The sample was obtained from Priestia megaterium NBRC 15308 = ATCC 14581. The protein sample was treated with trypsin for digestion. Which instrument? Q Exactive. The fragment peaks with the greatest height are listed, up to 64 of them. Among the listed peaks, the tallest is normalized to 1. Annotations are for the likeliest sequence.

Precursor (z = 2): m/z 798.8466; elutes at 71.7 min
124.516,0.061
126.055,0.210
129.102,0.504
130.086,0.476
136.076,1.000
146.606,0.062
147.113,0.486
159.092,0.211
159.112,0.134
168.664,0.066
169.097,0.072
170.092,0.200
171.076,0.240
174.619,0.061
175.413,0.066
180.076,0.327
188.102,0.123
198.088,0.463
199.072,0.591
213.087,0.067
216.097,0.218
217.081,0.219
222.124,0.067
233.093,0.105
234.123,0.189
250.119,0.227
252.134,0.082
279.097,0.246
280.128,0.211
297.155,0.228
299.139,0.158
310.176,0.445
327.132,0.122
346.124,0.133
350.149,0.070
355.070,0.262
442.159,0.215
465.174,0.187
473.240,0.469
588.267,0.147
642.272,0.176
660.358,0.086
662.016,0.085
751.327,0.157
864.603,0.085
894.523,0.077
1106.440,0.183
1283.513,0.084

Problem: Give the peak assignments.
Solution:
147.113 y1
310.176 y2
473.240 y3
588.267 y4
751.327 y5
216.097 b2
129.102 y1-H2O
130.086 y1-NH3
198.088 b2-H2O
199.072 b2-NH3
297.155 b3-H2O
642.272 b6-H2O
1106.440 b9-H2O
188.102 a2
217.081 int SE
279.097 int YD
299.139 int YY-CO
327.132 int YY
346.124 int SEE
350.149 int WY
442.159 int YDY
465.174 int WYD
136.076 immonium Y
159.092 immonium W

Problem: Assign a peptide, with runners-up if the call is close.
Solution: QSVSEEWYDYYK (firm)

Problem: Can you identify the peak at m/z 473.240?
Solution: Ion: y3. m/z: 473.240. Corresponds to the last 3 residues (YYK), charge 1+.

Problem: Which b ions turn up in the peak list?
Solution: b2.

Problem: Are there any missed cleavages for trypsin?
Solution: No.